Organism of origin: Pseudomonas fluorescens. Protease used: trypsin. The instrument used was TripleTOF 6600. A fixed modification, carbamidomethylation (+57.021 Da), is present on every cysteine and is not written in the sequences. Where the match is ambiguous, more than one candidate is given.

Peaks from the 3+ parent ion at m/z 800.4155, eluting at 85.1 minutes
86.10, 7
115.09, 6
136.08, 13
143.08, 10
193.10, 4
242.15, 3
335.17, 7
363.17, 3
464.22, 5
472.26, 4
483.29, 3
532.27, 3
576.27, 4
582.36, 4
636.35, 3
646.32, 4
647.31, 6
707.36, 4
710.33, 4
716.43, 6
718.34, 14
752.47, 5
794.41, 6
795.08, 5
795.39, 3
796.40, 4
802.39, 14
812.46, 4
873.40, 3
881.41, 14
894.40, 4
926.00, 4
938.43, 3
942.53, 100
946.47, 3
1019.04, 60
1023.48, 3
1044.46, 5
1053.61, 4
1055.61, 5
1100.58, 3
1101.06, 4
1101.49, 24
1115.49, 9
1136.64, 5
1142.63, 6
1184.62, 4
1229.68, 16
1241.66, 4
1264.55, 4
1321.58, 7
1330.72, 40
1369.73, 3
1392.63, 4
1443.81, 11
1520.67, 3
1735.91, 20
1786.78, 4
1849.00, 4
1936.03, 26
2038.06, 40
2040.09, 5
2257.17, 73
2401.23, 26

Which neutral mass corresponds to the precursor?
2398.225 Da = 3 × (m/z − 1.00728).

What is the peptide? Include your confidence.
AAGYTSIEYITSSLPEAQLKEK
Probability correct: 99%

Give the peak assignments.
86.10: imm(L/I); 115.09: a2; 136.08: imm(Y); 143.08: b2; 242.15: int QL; 335.17: a4; 363.17: b4; 464.22: b5; 646.32: b7-H2O; 716.43: y6; 794.41: precursor-H2O^3; 938.43: b9-H2O; 942.53: y8; 1019.04: y18^2; 1055.61: y9; 1100.58: y19^2; 1229.68: y11; 1330.72: y12; 1443.81: y13; 1735.91: y15; 1849.00: y16; 1936.03: y17; 2257.17: y20

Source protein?
Phosphoglycerate dehydrogenase (serA, A0ACD4XSM2), residues 29 to 50; number of other genes with the same peptide: 1.

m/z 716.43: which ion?
The ion observed at m/z 716.43 is y6. It represents the last 6 residues (AQLKEK), charge 1+.

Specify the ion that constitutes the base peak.
The peak at m/z 942.53 is the ion y8, which here means the last 8 residues (PEAQLKEK), charge 1+.

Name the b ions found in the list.
b2, b4 and b5.